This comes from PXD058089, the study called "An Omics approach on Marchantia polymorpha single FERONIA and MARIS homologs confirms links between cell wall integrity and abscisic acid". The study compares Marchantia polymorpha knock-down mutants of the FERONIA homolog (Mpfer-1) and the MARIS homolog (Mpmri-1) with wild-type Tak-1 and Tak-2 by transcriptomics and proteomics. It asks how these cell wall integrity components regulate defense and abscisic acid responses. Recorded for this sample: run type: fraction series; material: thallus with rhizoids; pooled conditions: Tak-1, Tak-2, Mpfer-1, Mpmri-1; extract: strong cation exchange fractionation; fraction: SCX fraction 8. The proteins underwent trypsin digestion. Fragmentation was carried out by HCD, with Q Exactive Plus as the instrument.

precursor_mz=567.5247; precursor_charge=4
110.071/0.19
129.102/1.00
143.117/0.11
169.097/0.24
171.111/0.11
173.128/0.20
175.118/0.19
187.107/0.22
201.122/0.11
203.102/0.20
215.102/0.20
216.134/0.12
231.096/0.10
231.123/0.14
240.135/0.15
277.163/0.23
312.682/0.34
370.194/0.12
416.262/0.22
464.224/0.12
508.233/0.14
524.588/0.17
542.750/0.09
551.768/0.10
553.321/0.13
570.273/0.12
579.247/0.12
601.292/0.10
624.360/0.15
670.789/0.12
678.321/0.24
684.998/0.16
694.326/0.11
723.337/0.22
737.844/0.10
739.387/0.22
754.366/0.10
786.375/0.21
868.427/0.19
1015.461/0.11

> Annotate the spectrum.
  110.071 H immonium
  143.117 internal-GL-CO
  171.111 internal-GL
  175.118 y1+
  187.107 a2+
  215.102 b2+
  277.163 y5++
  312.682 y6++
  370.194 y7++
  416.262 y4+
  508.233 y9++
  524.588 y15+++
  553.321 y5+
  570.273 b11++
  624.360 y6+
  678.321 b6-H2O+
  684.998 y19+++
  694.326 y13++
  723.337 y20+++
  737.844 y14++
  739.387 y7+
  786.375 y15++
  868.427 y8+
  1015.461 y9+

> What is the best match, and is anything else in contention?
1. VDSEKHPSSTAIM[+15.9949]EN[+0.9840]AHGLAR 0.99

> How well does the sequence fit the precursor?
The theoretical m/z is 567.5235, which gives an error of +2.2 ppm.

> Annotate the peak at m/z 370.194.
m/z 370.194: y7++, the last 7 residues (NAHGLAR), charge 2+.